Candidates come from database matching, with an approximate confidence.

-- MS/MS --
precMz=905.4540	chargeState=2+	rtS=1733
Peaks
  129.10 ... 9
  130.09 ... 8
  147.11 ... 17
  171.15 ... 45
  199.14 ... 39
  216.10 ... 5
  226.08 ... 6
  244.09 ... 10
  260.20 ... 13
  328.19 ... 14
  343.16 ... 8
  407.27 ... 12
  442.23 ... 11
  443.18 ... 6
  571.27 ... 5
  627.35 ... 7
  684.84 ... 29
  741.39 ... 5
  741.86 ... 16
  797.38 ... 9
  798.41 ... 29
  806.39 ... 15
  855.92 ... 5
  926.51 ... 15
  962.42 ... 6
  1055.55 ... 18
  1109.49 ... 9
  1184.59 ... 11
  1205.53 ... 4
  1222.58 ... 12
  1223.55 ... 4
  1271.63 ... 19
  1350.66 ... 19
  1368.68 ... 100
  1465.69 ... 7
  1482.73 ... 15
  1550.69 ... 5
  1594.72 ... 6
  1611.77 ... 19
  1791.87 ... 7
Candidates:
1) VVENPSEEKGNGYFIK | 99%
Theoretical neutral mass: 1808.8945 Da | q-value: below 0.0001 | Species: Sordaria macrospora | Observed mass: 1808.893 Da
Explained peaks: [(129.10, "y1-H2O"), (130.09, "y1-NH3"), (147.11, "y1"), (171.15, "a2"), (199.14, "b2"), (216.10, "internal-EN-CO"), (226.08, "internal-EN-H2O"), (244.09, "internal-EN"), (260.20, "y2"), (328.19, "b3"), (343.16, "internal-VEN"), (407.27, "y3"), (442.23, "b4"), (443.18, "internal-PSEE"), (571.27, "internal-PSEEK"), (627.35, "y5"), (684.84, "y12²⁺"), (741.39, "y6"), (741.86, "y13²⁺"), (797.38, "y14-H2O²⁺"), (798.41, "y7"), (806.39, "y14²⁺"), (855.92, "y15²⁺"), (926.51, "y8"), (1055.55, "y9"), (1184.59, "y10"), (1222.58, "b12-H2O"), (1223.55, "b12-NH3"), (1271.63, "y11"), (1350.66, "y12-H2O"), (1368.68, "y12"), (1465.69, "y13-NH3"), (1482.73, "y13"), (1594.72, "y14-NH3"), (1611.77, "y14")]

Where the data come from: Sample organism: Sordaria macrospora. Experimental condition: strain: R19027 (wild type); genotype: wild type; genome: PRJNA391581; material: mycelium; time: 7 days; medium: BMM liquid medium; method: trypsin digestion, pH 8. enzyme=trypsin.